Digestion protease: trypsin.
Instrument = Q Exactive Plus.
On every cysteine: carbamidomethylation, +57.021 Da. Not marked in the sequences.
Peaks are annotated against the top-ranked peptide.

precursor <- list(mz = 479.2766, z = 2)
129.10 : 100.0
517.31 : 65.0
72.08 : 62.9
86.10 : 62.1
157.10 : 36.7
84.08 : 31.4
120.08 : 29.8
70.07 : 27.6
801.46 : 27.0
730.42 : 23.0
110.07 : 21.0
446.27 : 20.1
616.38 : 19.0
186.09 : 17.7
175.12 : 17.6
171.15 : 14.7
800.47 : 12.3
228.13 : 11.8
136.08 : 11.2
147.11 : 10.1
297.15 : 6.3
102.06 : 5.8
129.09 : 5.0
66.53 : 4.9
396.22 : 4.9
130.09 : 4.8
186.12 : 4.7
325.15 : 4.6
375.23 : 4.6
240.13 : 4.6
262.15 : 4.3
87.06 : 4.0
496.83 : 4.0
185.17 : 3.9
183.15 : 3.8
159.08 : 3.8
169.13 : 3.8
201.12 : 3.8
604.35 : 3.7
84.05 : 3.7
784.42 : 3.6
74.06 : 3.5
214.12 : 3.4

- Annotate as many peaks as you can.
  a2 at 129.10, y5 at 517.31, imm. V at 72.08, imm. L/I at 86.10, b2 at 157.10, y8 at 801.46, y7 at 730.42, y4 at 446.27, y6 at 616.38, int. AN at 186.09, y1 at 175.12, b3 at 228.13, int. NV-CO at 186.12, b4-NH3 at 325.15, y3 at 375.23, y2 at 262.15, imm. N at 87.06, int. LS at 201.12, y8-NH3 at 784.42, int. NV at 214.12

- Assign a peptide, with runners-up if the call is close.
  - GVANVAALSR - near certain